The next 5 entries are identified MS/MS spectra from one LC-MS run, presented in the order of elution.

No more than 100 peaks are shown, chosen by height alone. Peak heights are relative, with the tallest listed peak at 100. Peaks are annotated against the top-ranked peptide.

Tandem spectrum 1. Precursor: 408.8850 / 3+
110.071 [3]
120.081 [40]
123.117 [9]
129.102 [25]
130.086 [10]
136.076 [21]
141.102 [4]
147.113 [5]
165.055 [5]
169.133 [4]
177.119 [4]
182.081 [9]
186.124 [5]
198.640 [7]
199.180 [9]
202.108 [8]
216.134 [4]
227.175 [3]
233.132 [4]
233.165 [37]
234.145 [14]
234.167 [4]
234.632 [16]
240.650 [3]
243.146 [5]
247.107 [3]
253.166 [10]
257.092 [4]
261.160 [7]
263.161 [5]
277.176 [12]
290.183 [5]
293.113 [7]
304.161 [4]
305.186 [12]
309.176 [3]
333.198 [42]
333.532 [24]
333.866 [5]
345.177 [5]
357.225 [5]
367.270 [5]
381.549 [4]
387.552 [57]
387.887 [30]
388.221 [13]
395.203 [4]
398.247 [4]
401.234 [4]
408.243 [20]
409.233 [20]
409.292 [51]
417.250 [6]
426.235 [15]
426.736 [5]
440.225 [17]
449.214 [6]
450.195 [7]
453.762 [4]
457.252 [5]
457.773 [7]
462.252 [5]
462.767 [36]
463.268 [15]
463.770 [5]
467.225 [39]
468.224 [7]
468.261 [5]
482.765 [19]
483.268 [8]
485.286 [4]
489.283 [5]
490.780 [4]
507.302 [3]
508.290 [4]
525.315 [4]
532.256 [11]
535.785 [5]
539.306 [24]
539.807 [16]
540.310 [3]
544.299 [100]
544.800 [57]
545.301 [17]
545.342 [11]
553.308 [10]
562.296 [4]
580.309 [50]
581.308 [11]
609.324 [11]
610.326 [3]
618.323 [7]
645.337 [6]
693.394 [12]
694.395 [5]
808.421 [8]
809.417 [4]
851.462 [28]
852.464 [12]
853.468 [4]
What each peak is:
- 136.08: immonium Y
- 182.08: y1
- 233.13: a2
- 293.11: y2-H2O
- 387.55: precursor-CH4SO³⁺
- 387.89: precursor-CH4SO³⁺+i
- 388.22: precursor-CH4SO³⁺+2i
- 449.21: y3-H2O
- 450.20: y3-NH3
- 467.23: y3
- 468.22: y3+i
- 482.77: y7²⁺
- 483.27: y7²⁺+i
- 532.26: b4
- 539.31: y8²⁺
- 539.81: y8²⁺+i
- 540.31: y8²⁺+2i
- 562.30: y4-H2O
- 580.31: y4
- 581.31: y4+i
- 645.34: b5
- 693.39: y5
- 694.40: y5+i
- 808.42: y6
- 809.42: y6+i
Best hit: M[+15.9949]LRDIIREY, 99%
Protein: Melanoma-associated antigen D1 (MAGED1, Q9Y5V3)

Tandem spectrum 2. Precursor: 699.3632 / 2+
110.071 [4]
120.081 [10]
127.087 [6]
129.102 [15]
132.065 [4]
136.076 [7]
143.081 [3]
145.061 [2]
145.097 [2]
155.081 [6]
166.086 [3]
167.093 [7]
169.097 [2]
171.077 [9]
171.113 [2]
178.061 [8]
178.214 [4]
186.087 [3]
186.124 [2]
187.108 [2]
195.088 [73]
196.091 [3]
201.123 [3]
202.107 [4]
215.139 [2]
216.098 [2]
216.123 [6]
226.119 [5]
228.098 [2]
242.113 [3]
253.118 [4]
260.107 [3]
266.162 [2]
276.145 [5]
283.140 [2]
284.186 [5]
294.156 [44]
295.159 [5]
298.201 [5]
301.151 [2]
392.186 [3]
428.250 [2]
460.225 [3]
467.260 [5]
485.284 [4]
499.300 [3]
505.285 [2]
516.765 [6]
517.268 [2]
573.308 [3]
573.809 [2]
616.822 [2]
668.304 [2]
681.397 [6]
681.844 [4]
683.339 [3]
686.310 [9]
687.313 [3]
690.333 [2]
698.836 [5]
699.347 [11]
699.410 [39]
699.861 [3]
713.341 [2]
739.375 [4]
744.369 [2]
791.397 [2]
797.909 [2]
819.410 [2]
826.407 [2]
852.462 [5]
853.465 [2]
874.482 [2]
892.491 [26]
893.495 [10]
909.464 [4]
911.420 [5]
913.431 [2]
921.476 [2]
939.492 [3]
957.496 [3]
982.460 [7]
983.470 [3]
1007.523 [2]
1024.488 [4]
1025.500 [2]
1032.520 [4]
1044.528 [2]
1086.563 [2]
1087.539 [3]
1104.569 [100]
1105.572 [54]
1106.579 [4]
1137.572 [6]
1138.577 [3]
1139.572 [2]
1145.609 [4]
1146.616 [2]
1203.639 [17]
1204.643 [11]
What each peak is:
- 110.07: immonium H
- 120.08: immonium F
- 166.09: y1
- 167.09: a2
- 195.09: b2
- 196.09: b2+i
- 201.12: IS internal
- 253.12: y2
- 266.16: a3
- 276.15: b3-H2O
- 294.16: b3
- 295.16: b3+i
- 460.23: b8²⁺
- 516.77: b9²⁺
- 517.27: b9²⁺+i
- 573.31: b10²⁺
- 573.81: b10²⁺+i
- 616.82: b11²⁺
- 739.38: PDQREI internal
- 874.48: y7-H2O
- 892.49: y7
- 893.50: y7+i
- 1007.52: y8
- 1032.52: b9
- 1086.56: y9-H2O
- 1087.54: y9-NH3
- 1104.57: y9
- 1105.57: y9+i
- 1106.58: y9+2i
- 1145.61: b10
- 1146.62: b10+i
- 1203.64: y10
- 1204.64: y10+i
Best hit: GHVPDQREIISF, 99%
Protein: Phosphoenolpyruvate carboxykinase [GTP], mitochondrial (PCK2, Q16822)

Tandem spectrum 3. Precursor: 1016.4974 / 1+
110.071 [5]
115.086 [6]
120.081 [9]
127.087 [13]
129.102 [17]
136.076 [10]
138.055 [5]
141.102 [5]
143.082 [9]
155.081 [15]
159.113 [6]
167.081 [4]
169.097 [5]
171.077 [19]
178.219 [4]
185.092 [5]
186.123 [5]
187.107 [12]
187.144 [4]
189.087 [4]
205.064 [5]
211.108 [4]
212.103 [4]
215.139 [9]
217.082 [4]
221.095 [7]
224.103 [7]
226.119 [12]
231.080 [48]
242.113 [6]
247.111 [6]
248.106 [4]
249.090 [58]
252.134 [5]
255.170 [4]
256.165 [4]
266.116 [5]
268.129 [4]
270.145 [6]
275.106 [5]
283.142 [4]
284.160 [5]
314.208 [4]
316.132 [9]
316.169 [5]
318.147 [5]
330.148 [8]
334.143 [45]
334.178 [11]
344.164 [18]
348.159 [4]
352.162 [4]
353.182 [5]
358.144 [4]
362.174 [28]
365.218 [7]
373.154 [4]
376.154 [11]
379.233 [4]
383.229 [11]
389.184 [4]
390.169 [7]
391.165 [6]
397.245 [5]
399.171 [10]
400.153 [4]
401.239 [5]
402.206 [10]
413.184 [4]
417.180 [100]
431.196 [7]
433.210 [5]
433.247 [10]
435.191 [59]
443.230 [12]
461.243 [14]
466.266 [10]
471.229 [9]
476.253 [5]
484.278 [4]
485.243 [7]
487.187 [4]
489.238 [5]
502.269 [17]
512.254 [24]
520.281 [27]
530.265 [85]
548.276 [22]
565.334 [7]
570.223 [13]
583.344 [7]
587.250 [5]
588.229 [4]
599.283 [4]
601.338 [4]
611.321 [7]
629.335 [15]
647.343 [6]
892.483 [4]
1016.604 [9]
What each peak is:
- 136.08: immonium Y
- 159.11: a2
- 187.11: b2
- 270.15: b3-CH4SO
- 314.21: TLV internal
- 330.15: VM[+15.9949]T-H2O internal
- 334.14: b3
- 344.16: M[+15.9949]TL-H2O internal
- 348.16: VM[+15.9949]T internal
- 362.17: M[+15.9949]TL internal
- 401.24: TLVS internal
- 417.18: b4-H2O
- 435.19: b4
- 461.24: VM[+15.9949]TL internal
- 484.28: b5-CH4SO
- 520.28: a5
- 530.27: b5-H2O
- 548.28: b5
- 583.34: b6-CH4SO
- 629.34: b6-H2O
- 647.34: b6
Best hit: SVM[+15.9949]TLVSTY, 99%
Protein: Translocon-associated protein subunit gamma (SSR3, Q9UNL2)

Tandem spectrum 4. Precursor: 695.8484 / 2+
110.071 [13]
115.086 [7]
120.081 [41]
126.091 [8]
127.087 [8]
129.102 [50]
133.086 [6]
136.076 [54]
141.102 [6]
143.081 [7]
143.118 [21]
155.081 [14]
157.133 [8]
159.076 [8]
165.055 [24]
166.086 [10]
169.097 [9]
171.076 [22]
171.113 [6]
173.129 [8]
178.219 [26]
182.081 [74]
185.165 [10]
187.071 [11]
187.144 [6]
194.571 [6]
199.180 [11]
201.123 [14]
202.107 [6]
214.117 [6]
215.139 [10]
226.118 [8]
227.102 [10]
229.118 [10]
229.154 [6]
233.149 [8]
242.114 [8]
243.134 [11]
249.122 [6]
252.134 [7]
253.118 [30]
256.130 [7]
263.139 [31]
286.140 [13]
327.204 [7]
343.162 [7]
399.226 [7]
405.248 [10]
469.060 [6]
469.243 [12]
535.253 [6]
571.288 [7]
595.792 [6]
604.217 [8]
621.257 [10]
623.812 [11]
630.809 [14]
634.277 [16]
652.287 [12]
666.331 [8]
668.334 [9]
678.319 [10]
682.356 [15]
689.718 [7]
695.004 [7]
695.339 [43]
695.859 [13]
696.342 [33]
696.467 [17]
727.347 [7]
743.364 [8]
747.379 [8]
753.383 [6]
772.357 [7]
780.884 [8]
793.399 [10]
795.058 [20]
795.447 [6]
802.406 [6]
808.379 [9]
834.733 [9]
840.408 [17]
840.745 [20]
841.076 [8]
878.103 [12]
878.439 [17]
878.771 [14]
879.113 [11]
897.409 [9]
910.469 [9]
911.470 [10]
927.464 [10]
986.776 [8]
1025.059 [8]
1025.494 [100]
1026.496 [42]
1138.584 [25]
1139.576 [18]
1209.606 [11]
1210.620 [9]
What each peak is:
- 136.08: immonium Y
- 182.08: y1
- 253.12: y2
- 343.16: NLD internal
- 405.25: b3
- 682.36: b5
- 795.45: b6
- 910.47: b7
- 911.47: b7+i
- 1025.49: b8
- 1026.50: b8+i
- 1138.58: b9
- 1209.61: b10
Best hit: KLYYNLDDIAY, 99%
Protein: Lipoamide acyltransferase component of branched-chain alpha-keto acid dehydrogenase complex, mitochondrial (DBT, P11182)

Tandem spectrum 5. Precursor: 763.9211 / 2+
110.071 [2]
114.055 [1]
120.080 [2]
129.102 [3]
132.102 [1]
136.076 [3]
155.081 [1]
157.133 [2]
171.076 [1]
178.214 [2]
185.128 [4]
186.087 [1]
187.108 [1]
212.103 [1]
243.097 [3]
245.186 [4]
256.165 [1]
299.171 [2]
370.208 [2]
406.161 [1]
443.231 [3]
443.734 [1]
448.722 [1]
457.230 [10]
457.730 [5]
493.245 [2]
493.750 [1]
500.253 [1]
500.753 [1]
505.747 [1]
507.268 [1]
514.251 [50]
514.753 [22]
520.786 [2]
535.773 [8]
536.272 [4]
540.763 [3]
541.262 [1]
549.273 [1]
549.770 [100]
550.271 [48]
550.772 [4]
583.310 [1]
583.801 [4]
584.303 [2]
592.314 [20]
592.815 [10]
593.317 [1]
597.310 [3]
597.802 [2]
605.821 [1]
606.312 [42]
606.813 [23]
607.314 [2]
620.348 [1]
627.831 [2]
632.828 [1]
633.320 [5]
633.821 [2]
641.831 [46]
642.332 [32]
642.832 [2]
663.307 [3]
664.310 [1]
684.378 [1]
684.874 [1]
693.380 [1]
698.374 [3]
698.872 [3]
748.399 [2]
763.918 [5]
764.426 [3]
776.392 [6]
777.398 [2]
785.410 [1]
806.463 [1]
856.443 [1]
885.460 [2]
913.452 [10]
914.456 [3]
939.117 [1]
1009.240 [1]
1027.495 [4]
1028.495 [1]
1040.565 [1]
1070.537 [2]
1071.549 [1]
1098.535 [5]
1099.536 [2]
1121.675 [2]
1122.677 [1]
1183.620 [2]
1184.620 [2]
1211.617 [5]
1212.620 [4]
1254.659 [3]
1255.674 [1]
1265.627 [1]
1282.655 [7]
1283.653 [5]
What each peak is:
- 110.07: immonium H
- 114.06: b1
- 132.10: y1
- 136.08: immonium Y
- 157.13: AL-CO internal
- 185.13: AL internal
- 186.09: NA internal
- 243.10: b2
- 245.19: y2
- 256.17: ALA internal
- 299.17: NAL internal
- 370.21: NALA internal
- 406.16: b3
- 457.23: b7²⁺
- 457.73: b7²⁺+i
- 514.25: b8²⁺
- 514.75: b8²⁺+i
- 540.76: b9-H2O²⁺
- 541.26: b9-H2O²⁺+i
- 549.77: b9²⁺
- 550.27: b9²⁺+i
- 550.77: b9²⁺+2i
- 597.31: b10-H2O²⁺
- 597.80: b10-NH3²⁺
- 606.31: b10²⁺
- 606.81: b10²⁺+i
- 607.31: b10²⁺+2i
- 632.83: b11-H2O²⁺
- 633.32: b11-NH3²⁺
- 633.82: b11-NH3²⁺+i
- 641.83: b11²⁺
- 642.33: b11²⁺+i
- 642.83: b11²⁺+2i
- 663.31: b5
- 664.31: b5+i
- 698.37: b12²⁺
- 698.87: b12²⁺+i
- 748.40: a6
- 763.92: precursor²⁺
- 764.43: precursor²⁺+i
- 776.39: b6
- 777.40: b6+i
- 885.46: a7
- 913.45: b7
- 914.46: b7+i
- 1027.50: b8
- 1028.50: b8+i
- 1070.54: a9
- 1071.55: a9+i
- 1098.54: b9
- 1099.54: b9+i
- 1121.68: y10
- 1122.68: y10+i
- 1183.62: a10
- 1184.62: a10+i
- 1211.62: b10
- 1212.62: b10+i
- 1254.66: a11
- 1265.63: b11-NH3
- 1282.66: b11
- 1283.65: b11+i
Best hit: [+42.0106]-AEYTRLHNALALI, 99%
Protein: Peroxisomal bifunctional enzyme (EHHADH, Q08426)

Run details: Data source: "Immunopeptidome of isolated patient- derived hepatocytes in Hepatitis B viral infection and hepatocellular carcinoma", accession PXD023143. Biological source: Homo sapiens. The sample: extract: HLA-I bound peptides (immunoprecipitation). Keep in mind that nobody digested this sample with a protease before measuring it. Mass spectrometer: Orbitrap Fusion Lumos. Fragmentation method: HCD.